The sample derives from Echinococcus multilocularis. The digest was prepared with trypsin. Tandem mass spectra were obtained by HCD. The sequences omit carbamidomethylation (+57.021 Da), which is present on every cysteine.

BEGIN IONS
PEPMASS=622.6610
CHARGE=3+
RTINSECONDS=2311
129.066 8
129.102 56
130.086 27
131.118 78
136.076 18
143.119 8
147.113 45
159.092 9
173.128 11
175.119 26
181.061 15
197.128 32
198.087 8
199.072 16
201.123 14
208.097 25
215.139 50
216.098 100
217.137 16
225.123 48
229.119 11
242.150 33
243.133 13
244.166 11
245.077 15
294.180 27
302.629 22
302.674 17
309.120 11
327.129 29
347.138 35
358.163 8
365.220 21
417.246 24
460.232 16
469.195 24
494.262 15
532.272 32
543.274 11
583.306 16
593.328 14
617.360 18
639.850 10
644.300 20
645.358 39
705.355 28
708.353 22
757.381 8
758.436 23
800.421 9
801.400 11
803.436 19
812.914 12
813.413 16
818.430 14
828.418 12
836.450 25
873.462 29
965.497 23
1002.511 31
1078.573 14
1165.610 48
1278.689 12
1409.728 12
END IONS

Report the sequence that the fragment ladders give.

From precursor m/z 622.6610 and charge 3+, the neutral mass comes to 1864.961 Da.

Beginning at water plus a proton (19.018), read the y ions from the C-terminus:
y1 147.113: +128.095 = K
y2 294.180: +147.067 = F
y3 365.220: +71.040 = A
y4 494.262: +129.042 = E
y5 593.328: +99.066 = V
y6 708.353: +115.025 = D
y7 836.450: +128.097 = K
y8 965.497: +129.047 = E
y9 1078.573: +113.076 = L/I
y10 1165.610: +87.037 = S
y11 1278.689: +113.079 = L/I
y12 1409.728: +131.039 = M
What remains between the final y ion and the whole peptide (MH+)? 456.24 = residues not identified by this step

Combined: {456.24}MLSLEKDVEAFK. These steps give only the mass of each gap. L is written for L/I.

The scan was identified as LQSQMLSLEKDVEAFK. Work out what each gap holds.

LQSQ accounts for the 456.24 gap (calc. 456.233).
The whole peptide comes to 1864.960 Da, against 1864.961 measured.

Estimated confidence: near certain
Explained peaks: 129.10 [y1-H2O] | 130.09 [y1-NH3] | 147.11 [y1] | 225.12 [b2-NH3] | 242.15 [b2] | 294.18 [y2] | 347.14 [int(SQM)] | 365.22 [y3] | 494.26 [y4] | 583.31 [y10^2+] | 593.33 [y5] | 639.85 [y11^2+] | 708.35 [y6] | 812.91 [y14^2+] | 813.41 [y14^2+ isotope] | 818.43 [y7-H2O] | 836.45 [y7] | 965.50 [y8] | 1078.57 [y9] | 1165.61 [y10] | 1278.69 [y11] | 1409.73 [y12]